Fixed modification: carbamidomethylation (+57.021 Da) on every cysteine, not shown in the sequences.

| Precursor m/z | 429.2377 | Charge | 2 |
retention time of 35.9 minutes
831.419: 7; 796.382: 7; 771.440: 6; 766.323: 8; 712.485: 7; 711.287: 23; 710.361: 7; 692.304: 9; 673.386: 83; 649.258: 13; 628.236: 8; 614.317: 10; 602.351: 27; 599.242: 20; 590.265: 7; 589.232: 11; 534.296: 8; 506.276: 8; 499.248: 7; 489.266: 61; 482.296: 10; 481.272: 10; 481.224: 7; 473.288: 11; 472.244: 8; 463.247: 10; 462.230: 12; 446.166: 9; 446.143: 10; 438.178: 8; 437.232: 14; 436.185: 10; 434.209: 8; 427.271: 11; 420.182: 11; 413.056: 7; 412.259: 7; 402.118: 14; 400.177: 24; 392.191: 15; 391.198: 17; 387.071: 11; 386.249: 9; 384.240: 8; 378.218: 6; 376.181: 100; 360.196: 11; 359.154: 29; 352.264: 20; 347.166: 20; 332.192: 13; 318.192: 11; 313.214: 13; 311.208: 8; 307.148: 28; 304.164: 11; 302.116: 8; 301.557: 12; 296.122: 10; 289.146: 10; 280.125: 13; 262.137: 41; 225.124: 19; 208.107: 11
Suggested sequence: SPAIINDK
Confidence: toss-up
Alternatives: SPALINDK [toss-up]
Marked peaks for the leading candidate: 262.14 [y2] | 376.18 [y3] | 489.27 [y4] | 602.35 [y5] | 673.39 [y6] | 482.30 [b5] | 359.15 [y3-NH3] | 472.24 [y4-NH3]

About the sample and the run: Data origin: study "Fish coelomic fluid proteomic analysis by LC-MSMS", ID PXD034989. The protease used was trypsin. Source instrument: timsTOF Pro.